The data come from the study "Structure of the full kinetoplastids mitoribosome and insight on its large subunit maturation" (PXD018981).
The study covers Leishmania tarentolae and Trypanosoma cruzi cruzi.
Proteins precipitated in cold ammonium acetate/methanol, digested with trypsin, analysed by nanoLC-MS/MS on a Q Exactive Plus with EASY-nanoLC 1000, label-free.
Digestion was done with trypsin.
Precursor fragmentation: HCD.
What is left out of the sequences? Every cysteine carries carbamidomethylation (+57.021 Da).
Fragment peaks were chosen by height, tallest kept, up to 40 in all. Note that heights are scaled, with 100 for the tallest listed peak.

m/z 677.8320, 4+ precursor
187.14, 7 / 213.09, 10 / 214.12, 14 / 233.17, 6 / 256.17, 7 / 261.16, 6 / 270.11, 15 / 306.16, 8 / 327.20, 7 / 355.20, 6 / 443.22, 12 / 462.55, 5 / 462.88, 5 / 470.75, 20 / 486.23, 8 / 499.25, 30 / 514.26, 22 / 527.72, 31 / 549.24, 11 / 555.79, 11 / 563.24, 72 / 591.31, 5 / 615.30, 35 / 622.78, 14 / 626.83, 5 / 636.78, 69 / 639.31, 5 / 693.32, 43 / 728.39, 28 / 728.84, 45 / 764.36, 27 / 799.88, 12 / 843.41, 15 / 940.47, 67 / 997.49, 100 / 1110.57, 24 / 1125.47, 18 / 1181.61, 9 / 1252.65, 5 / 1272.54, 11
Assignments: 306.16: y(2) +MR, 443.22: y(3) +H, 514.26: y(4) +A, 615.30: y(5) +T, 728.39: y(6) +L, 843.41: y(7) +D, 940.47: y(8) +P, 997.49: y(9) +G, 499.25: y(9)++, 1110.57: y(10) +L, 555.79: y(10)++, 1181.61: y(11) +A, 591.31: y(11)++, 1252.65: y(12) +A, 626.83: y(12)++, 639.31: b(5), 527.72: b(9)++, 1125.47: b(10) +A, 563.24: b(10)++, 1272.54: b(11) +F, 636.78: b(11)++, 693.32: b(12)++ +L, 462.55: b(12)+++, 728.84: b(13)++ +A, 486.23: b(13)+++, 764.36: b(14)++ +A, 799.88: b(15)++ +A, 213.09: int. PD, 214.12: int. AAA, 233.17: int. FL-CO, 256.17: int. LAA, 261.16: int. FL, 270.11: int. GPD, 327.20: int. LAAA, 462.88: b(12)+++ isotope
Hits:
#1 HMRVDEGDNAFLAAALGPDLTAHMR	0.99
PTMs: none
Formula: C115H182N36O36S2
Intensity explained: 93%
Bond coverage: 16 of 24
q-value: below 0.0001
From protein: SET domain-containing protein (LtaPh_2200400, A0A640KHD7)
Location: 112-136
Observed mass: 2707.299 Da